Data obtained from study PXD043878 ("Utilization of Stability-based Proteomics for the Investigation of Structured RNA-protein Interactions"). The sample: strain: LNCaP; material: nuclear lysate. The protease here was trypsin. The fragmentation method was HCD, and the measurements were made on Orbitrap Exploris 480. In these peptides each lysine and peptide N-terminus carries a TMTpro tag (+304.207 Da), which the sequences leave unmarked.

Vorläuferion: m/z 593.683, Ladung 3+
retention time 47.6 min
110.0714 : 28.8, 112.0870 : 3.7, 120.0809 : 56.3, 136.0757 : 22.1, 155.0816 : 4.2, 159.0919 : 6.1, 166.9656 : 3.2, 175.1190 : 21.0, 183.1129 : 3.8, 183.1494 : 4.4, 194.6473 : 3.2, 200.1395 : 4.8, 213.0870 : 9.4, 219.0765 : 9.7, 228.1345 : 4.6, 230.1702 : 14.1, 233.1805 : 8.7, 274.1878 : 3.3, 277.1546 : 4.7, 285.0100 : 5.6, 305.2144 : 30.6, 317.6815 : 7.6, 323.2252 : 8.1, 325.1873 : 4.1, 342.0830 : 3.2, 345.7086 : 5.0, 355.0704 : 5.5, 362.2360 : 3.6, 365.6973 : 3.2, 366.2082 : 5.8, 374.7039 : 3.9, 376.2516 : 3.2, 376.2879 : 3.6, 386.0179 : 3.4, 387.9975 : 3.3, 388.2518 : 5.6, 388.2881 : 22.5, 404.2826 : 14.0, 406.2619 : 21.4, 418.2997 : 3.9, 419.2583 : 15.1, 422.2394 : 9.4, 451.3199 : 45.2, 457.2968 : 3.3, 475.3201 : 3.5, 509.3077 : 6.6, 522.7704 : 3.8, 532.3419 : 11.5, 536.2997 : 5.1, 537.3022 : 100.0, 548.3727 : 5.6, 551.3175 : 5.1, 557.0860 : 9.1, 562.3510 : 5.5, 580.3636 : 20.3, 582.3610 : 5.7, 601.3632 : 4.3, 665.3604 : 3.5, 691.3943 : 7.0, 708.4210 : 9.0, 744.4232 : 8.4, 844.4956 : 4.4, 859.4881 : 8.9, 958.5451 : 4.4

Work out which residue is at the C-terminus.
K, lysine.

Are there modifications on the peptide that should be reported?
None to report.

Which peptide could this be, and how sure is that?
TMPPINLQEK 0.99

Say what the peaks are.
537.30 (b2); 451.32 (y1); 305.21 (cleaved tag); 406.26 (b1); 580.36 (y2); 422.24 (int(PPIN)); 708.42 (y3); 691.39 (y3-NH3); 509.31 (a2); 562.35 (y2-H2O); 345.71 (y3-H2O(2+)); 844.50 (b5); 325.19 (int(PIN))

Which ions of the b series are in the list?
b1, b2 and b5.

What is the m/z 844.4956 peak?
You are looking at b5 at m/z 844.4956, which corresponds to the first 5 residues (TMPPI), charge 1+.

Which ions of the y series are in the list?
y1, y2 and y3.

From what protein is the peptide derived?
Enhancer of mRNA-decapping protein 4 (EDC4, Q6P2E9), residues 68 to 77.